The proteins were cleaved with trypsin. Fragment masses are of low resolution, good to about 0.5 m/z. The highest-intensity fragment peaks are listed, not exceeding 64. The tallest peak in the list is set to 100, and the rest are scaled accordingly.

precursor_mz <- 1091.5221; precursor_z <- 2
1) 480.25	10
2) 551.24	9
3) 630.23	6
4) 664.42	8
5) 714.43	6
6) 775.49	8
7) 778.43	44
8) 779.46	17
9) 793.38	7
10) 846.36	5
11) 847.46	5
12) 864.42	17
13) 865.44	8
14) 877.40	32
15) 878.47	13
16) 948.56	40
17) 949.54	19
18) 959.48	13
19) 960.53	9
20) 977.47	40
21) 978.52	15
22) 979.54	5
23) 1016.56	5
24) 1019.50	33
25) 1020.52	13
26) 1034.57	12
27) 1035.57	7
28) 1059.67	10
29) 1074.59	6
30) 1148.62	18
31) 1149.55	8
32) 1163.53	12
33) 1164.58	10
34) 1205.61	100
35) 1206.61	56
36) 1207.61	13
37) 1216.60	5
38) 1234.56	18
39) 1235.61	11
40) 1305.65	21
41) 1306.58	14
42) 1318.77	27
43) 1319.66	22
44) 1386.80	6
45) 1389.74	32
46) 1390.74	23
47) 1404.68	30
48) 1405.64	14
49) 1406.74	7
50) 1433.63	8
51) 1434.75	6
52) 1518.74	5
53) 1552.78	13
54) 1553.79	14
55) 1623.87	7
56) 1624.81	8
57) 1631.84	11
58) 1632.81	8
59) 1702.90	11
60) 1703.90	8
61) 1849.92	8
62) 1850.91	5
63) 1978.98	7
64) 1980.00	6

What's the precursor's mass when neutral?
The value is 2181.030 Da, the product of (m/z − 1.00728) and 2.

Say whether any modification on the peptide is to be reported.
Yes, the peptide is modified: oxidation on M18.

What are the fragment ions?
ion	m/z
y4	480.25
y5	551.24
y6	664.42
y7	778.43
y8	877.40
y9	948.56
y10	1019.50
y11	1148.62
y12	1205.61
y13	1318.77
y14	1389.74
y15	1552.78
y16	1623.87
b6	630.23
b7	793.38
b8	864.42
b9	977.47
b10	1034.57
b11	1163.53
b12	1234.56
b13	1305.65
b14	1404.68
b15	1518.74
b16	1631.84
b17	1702.90
b18	1849.92
b19	1978.98
b7-H2O	775.49
b8-H2O	846.36
b9-H2O	959.48
b10-H2O	1016.56
b12-H2O	1216.60
b14-H2O	1386.80
y7 isotope	779.46
b8 isotope	865.44
y8 isotope	878.47
b9 isotope	978.52
y10 isotope	1020.52
b10 isotope	1035.57
y11 isotope	1149.55
b11 isotope	1164.58
y12 isotope	1206.61
b12 isotope	1235.61
b13 isotope	1306.58
y13 isotope	1319.66
y14 isotope	1390.74
b14 isotope	1405.64
y15 isotope	1553.79
y16 isotope	1624.81
b16 isotope	1632.81
b17 isotope	1703.90
b18 isotope	1850.91

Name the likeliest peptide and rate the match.
SDVEQAYALGEAAVNLAM[Oxidation]EGK
Est. probability: 0.99
Alternative assignments: n/a

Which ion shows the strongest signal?
The peak at m/z 1205.61 belongs to y12, i.e. the last 12 residues (GEAAVNLAMEGK), charge 1+.

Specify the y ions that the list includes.
y4, y5, y6, y7, y8, y9, y10, y11, y12, y13, y14, y15 and y16.

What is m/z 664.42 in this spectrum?
You are looking at y6 at m/z 664.42, which corresponds to the last 6 residues (LAMEGK), charge 1+.